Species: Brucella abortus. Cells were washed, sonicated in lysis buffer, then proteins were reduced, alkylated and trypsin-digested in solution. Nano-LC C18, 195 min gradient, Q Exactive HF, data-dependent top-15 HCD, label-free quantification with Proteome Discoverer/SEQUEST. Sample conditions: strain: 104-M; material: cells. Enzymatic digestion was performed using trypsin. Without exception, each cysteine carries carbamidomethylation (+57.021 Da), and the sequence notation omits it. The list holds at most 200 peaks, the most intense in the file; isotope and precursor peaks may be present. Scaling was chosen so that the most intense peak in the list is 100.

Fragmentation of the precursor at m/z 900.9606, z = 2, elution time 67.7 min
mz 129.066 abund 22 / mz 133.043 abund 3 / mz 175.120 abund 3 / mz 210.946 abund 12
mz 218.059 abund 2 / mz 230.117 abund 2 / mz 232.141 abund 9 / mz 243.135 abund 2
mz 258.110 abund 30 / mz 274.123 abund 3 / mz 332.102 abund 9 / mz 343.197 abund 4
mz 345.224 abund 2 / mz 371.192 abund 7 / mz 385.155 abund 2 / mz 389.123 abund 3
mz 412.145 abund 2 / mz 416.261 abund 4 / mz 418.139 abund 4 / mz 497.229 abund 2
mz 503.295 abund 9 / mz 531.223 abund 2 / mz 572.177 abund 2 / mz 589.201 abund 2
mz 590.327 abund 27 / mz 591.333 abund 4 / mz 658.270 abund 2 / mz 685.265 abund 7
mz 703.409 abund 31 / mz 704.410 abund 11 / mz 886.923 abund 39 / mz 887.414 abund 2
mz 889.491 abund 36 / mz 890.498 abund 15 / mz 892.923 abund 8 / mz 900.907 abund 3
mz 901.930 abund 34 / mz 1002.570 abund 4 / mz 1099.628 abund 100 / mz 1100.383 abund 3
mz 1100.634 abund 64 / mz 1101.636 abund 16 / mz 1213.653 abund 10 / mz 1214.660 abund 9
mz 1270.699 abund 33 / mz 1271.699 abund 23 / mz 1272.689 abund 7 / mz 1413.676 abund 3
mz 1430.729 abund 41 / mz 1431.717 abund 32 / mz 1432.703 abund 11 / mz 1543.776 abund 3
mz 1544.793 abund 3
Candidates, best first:
  GAEICGNPLWLSSALGR (secure, 99%)
Modifications: only the fixed ones
Theoretical neutral mass: 1799.8989 Da
Error: +4.3 ppm
Matched intensity: 76%
Bond coverage: 15 of 16
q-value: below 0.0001
Protein: Protease HtpX homolog (htpX, Q57B74)
Location: 209-225
Species: Brucella abortus
Residues the ladder does not order: G1-A2
Peak labels:
- 129.066: b2
- 133.043: C(cam) immonium
- 175.120: y1
- 218.059: internal-CG
- 230.117: a3
- 232.141: y2
- 243.135: internal-EI
- 258.110: b3
- 274.123: internal-IC
- 332.102: internal-CGN
- 343.197: a4
- 345.224: y3
- 371.192: b4
- 416.261: y4
- 503.295: y5
- 531.223: b5
- 590.327: y6
- 591.333: y6 13C
- 685.265: b7-NH3
- 703.409: y7
- 704.410: y7 13C
- 889.491: y8
- 890.498: y8 13C
- 1002.570: y9
- 1099.628: y10
- 1100.634: y10 13C
- 1101.636: y10 13C2
- 1213.653: y11
- 1214.660: y11 13C
- 1270.699: y12
- 1271.699: y12 13C
- 1413.676: y13-NH3
- 1430.729: y13